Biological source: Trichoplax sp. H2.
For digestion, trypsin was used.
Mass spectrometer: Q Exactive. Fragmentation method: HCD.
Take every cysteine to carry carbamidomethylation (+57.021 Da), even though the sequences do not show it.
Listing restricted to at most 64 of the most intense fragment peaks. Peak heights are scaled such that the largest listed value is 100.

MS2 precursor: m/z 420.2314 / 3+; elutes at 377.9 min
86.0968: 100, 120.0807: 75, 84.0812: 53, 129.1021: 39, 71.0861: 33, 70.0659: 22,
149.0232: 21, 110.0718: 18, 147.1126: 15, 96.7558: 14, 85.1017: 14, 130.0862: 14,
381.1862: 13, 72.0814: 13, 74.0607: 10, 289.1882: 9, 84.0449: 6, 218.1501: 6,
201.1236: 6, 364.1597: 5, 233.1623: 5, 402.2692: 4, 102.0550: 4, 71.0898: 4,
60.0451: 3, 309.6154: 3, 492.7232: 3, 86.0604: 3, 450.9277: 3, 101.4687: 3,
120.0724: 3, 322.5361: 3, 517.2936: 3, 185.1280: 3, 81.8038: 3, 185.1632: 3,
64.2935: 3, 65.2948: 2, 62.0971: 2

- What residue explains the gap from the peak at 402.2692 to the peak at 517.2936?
  The step is 115.0244; aspartate (D) has residue mass 115.0269 and matches it.

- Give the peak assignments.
  147.1126 y(1) +K, 74.0607 y(1)(2+), 218.1501 y(2) +A, 289.1882 y(3) +A, 402.2692 y(4) +L, 517.2936 y(5) +D, 381.1862 b(3) +KDH, 129.1021 y(1)-18, 130.0862 y(1)-17, 201.1236 y(2)-17, 364.1597 b(3)-17, 185.1280 internal-LA, 84.0812 immonium K-17, 86.0968 immonium L/I, 110.0718 immonium H, 120.0807 immonium F

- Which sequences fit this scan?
  KDHLFTDLAAK [high, 99%]

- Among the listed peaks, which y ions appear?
  y1, y2, y3, y4 and y5.

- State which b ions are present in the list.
  b3.

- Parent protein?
  Peptidase M16 N-terminal domain-containing protein (TRIADDRAFT_53663, B3RPU3, Trichoplax adhaerens), residues 224 to 234.

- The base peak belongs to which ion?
  At m/z 86.0968 the ion is immonium L/I, which denotes the immonium ion of leucine or isoleucine.